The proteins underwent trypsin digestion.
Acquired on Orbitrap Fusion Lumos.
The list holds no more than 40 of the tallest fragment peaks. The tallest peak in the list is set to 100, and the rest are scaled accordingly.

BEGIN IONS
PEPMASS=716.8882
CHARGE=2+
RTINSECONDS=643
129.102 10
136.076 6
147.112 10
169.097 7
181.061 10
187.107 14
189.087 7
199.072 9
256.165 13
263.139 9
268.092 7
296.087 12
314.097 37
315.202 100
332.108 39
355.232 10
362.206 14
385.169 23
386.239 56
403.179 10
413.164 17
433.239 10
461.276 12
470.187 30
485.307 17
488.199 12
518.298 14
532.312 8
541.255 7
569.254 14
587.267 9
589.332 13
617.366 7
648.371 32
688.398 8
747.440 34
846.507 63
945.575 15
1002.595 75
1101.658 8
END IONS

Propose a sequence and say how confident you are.
#1 ESDVGVVVYVAPAK [secure]

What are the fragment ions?
129.102 (y1-18), 136.076 (imm Y), 147.112 (y1), 169.097 (internal AP), 189.087 (a2), 199.072 (b2-18), 256.165 (internal VGV), 263.139 (internal VY), 314.097 (b3-18), 315.202 (y3), 332.108 (b3), 355.232 (internal VGVV), 362.206 (internal VVY), 386.239 (y4), 413.164 (b4-18), 461.276 (internal VVVY), 470.187 (b5-18), 485.307 (y5), 488.199 (b5), 569.254 (b6-18), 587.267 (b6), 648.371 (y6), 747.440 (y7), 846.507 (y8), 945.575 (y9), 1002.595 (y10), 1101.658 (y11)

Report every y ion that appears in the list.
y1, y3, y4, y5, y6, y7, y8, y9, y10 and y11.

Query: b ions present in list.
b3, b5 and b6.